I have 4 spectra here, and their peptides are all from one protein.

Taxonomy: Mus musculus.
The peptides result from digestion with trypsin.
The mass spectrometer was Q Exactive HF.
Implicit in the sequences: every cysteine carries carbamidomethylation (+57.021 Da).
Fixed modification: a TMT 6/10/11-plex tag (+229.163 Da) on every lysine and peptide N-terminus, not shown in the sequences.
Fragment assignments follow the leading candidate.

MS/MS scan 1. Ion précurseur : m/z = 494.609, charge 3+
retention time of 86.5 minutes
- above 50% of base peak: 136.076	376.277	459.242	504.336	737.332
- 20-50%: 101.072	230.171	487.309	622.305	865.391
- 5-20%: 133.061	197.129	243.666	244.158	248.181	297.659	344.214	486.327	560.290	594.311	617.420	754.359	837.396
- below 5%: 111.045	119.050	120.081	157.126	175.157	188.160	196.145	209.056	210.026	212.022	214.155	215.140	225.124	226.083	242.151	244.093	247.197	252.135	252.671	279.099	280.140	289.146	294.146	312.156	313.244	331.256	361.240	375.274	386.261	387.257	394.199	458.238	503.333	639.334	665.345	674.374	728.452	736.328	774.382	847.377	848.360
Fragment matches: y_1 at 376.28; y_2 at 504.34; y_2 2+ at 252.67; y_3 at 617.42; b_1 at 344.21; b_2 at 459.24; b_3 at 622.31; b_4 at 737.33; b_5 at 865.39; y_2-H2O at 486.33; y_2-NH3 at 487.31; y_2-NH3 2+ at 244.16; y_4-NH3 at 728.45; b_5-H2O at 847.38; b_5-NH3 at 848.36; a_3 at 594.31; a_5 at 837.40; internal-QL-CO at 214.16; internal-QL at 242.15; internal-DQ at 244.09; internal-DY at 279.10; Imm-Q at 101.07; Imm-Y at 136.08; tag ion at 230.17
Ranking:
#1 NDYDQLQK (99%)

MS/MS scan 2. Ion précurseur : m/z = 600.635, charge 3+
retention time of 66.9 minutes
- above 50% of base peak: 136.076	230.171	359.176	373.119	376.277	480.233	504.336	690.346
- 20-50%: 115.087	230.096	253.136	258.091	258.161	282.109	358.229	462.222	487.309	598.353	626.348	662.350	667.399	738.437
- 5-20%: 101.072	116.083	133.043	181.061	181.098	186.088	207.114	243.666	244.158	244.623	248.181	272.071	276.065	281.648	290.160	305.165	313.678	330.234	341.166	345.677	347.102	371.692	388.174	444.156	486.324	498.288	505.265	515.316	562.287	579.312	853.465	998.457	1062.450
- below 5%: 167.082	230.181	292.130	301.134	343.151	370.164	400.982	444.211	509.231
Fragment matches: y_1 at 376.28; y_2 at 504.34; y_3 at 667.40; y_4 at 738.44; y_5 at 853.47; b_1 at 358.23; b_2 at 505.27; b_3 at 562.29; b_4 at 690.35; b_7 at 1062.45; y_2-H2O at 486.32; y_2-NH3 at 487.31; y_2-NH3 2+ at 244.16; b_3-CH4SO at 498.29; b_4-CH4SO at 626.35; b_7-CH4SO at 998.46; a_1 at 330.23; a_4 at 662.35; internal-GQ at 186.09; internal-PC-CO at 230.10; internal-PC at 258.09; internal-CD at 276.07; internal-YQ at 292.13; internal-CDA at 347.10; internal-PCD at 373.12; internal-PCDA at 444.16; Imm-Q at 101.07; Imm-C(cam) at 133.04; Imm-Y at 136.08; tag ion at 230.17
Ranking:
#1 QM(ox)GQPCDAYQK (99%)

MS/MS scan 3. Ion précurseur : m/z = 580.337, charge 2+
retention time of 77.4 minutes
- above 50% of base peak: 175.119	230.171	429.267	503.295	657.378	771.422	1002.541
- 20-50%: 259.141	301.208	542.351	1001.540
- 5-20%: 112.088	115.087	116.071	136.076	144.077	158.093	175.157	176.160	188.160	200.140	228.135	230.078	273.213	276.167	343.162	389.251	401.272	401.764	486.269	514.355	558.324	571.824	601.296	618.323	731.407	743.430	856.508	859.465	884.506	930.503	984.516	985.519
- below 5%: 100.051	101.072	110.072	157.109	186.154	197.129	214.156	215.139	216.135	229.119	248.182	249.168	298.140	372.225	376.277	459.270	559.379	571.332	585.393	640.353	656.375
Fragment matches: y_1 at 175.12; y_2 at 276.17; y_3 at 389.25; y_4 at 503.30; y_5 at 618.32; y_6 at 731.41; y_7 at 859.47; b_1 at 301.21; b_2 at 429.27; b_3 at 542.35; b_4 at 657.38; b_5 at 771.42; b_6 at 884.51; y_1-H2O at 157.11; y_1-NH3 at 158.09; y_2-NH3 at 259.14; y_3-NH3 at 372.23; y_4-NH3 at 486.27; y_5-NH3 at 601.30; b_4-NH3 at 640.35; a_1 at 273.21; a_2 at 401.27; a_3 at 514.36; a_5 at 743.43; a_6 at 856.51; precursor-H2O 2+ at 571.33; precursor-NH3 2+ at 571.82; internal-LT-H2O at 197.13; internal-NL-CO at 200.14; internal-LT at 215.14; internal-NL at 228.14; internal-ID at 229.12; internal-DN at 230.08; internal-IDN at 343.16; Imm-Q at 101.07; Imm-R-NH3 at 112.09; tag ion at 230.17
Ranking:
#1 AQIDNLTR (99%)

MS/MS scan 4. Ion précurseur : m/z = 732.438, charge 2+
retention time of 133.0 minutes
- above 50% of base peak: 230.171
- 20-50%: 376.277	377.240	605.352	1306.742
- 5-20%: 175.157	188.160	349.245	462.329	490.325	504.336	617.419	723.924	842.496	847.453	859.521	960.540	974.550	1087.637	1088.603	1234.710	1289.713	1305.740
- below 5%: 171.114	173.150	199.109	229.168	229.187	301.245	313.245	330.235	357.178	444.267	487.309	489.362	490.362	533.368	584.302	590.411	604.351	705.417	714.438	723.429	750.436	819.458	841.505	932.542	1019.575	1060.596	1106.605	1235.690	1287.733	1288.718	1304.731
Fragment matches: y_1 at 376.28; y_2 at 504.34; y_3 at 617.42; y_5 at 859.52; y_6 at 974.55; y_7 at 1087.64; b_1 at 377.24; b_2 at 490.33; b_3 at 605.35; b_5 at 847.45; b_6 at 960.54; b_7 at 1088.60; y_2-NH3 at 487.31; y_4-NH3 at 714.44; y_5-NH3 at 842.50; a_1 at 349.25; a_2 at 462.33; a_5 at 819.46; a_6 at 932.54; a_7 at 1060.60; precursor-H2O 2+ at 723.43; precursor-NH3 2+ at 723.92; internal-LDQ at 357.18; tag ion at 230.17
Ranking:
#1 FLDQNLQK (99%)

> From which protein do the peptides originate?
Desmoplakin (Dsp, E9Q557).